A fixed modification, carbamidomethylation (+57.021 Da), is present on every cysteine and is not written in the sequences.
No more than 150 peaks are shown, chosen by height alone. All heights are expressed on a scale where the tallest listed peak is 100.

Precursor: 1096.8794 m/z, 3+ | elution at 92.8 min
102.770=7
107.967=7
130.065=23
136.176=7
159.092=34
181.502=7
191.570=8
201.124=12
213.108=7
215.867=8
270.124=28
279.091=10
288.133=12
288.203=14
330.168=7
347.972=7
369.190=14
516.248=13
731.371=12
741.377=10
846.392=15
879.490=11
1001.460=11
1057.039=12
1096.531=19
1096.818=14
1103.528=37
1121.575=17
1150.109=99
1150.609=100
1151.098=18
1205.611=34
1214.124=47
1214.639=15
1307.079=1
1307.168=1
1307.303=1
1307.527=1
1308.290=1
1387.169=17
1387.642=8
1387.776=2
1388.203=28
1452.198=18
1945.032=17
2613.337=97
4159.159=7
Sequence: WTVECWQGIQQDITLTLIEKDEANELR
Confidence: 90%
Other contenders: -
Mods: only the fixed ones | Formula: C144H226N38O48S | Bond coverage: 10 of 26 | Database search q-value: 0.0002 | Protein: Male fertility factor kl5 (kl-5, Q5LJN5) | Residues: 649-675 | Measured neutral mass: 3287.616 Da
Annotated peaks:
y2	288.20
y6	731.37
y7	846.39
y9	1103.53
y15++	879.49
y20++	1150.11
y21++	1214.12
y22	2613.34
y22++	1307.17
y23++	1387.17
b2	288.13
b4	516.25
y21-NH3++	1205.61
b2-H2O	270.12
b3-H2O	369.19
internal-TV	201.12
immonium W	159.09
y20++ isotope	1150.61

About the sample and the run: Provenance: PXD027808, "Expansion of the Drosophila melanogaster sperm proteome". Organism: Drosophila melanogaster. Sample details: strain: w1118; material: sperm from seminal vesicles; time: 7 days old; medium: cornmeal medium. Peptides were generated by digestion with trypsin. Spectra were acquired on Q Exactive.